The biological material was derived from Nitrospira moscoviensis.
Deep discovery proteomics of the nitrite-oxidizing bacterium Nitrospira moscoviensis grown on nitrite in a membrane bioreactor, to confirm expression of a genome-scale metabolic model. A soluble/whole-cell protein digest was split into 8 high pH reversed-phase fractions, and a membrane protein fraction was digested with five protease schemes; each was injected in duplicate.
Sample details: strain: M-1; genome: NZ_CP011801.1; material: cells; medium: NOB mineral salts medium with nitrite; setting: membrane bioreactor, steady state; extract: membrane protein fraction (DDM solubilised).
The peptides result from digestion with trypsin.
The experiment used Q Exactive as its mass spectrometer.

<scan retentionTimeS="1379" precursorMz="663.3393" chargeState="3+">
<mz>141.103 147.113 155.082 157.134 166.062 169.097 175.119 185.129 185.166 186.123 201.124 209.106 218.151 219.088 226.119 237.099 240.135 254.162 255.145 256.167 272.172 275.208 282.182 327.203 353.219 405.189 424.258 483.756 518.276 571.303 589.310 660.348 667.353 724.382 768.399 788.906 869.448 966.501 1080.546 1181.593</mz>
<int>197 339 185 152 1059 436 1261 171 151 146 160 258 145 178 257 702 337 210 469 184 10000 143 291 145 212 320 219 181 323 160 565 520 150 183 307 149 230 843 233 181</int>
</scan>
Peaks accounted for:
y1	175.119
b1	166.062
y8	966.501
b2	237.099
b6	589.310
b7	660.348
internal APA	240.135
b5	518.276
b4	405.189
y6	768.399
internal PAL	282.182
a2	209.106
y9	1080.546
y7	869.448
internal PALAA	424.258
internal APAL	353.219
internal ALA	256.167
y8 2+	483.756
y10	1181.593
b2-H2O	219.088
b6-H2O	571.303
y5	667.353
internal ALAA	327.203
Interpretation: [+27.9949]-HAPALAAFTNPTTNSYKR (90%)
Modified residues: formylation on the N-terminus
Calculated monoisotopic mass: 1986.9912 Da
Bond coverage: 13 of 17
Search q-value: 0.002
Protein: Glutamine synthetase (glnA, A0A0K2G9R8)
Neutral mass: 1986.996 Da